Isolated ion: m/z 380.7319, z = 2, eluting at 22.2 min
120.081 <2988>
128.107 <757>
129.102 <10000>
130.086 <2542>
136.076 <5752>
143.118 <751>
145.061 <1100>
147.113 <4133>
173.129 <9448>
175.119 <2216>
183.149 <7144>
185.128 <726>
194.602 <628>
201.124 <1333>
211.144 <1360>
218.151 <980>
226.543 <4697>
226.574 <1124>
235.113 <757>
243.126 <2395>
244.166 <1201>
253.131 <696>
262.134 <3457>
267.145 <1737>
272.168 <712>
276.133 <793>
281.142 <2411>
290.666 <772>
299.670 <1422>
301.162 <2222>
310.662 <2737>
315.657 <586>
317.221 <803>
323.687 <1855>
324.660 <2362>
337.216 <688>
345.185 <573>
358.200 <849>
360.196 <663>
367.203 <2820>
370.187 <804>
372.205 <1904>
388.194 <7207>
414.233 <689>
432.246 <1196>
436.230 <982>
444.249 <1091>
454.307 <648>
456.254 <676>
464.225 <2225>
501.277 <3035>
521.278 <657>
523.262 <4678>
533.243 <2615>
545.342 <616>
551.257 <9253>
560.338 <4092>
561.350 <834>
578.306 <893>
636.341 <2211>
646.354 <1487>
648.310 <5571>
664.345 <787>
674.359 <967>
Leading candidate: SIKDVAK
Certainty: 99%
Other contenders: none close
Chemical formula: C33H61N9O11
Error: +0.3 ppm
Matched intensity: 25%
Cleavages seen: 6 of 6
Protein: Transcriptional regulator (Ferpe_0153, H9U9W3)
Location: 5-11
Organism: Fervidobacterium pennivorans
Measured neutral mass: 759.449 Da
Termini: one end was not made by the enzyme
Residues whose order the peaks leave open: none
Marked peaks:
* 129.102 = y1-H2O
* 130.086 = y1-NH3
* 147.113 = y1
* 173.129 = a2
* 201.124 = b2
* 218.151 = y2
* 317.221 = y3
* 337.216 = y6++
* 414.233 = y4-H2O
* 432.246 = y4
* 444.249 = b4
* 560.338 = y5

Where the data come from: The material is from Fervidobacterium pennivorans DSM 9078. Experimental condition: strain: DSM 9078; genome: CP003260. Cleavage enzyme: trypsin. Tandem mass spectra were obtained on Orbitrap Exploris 480.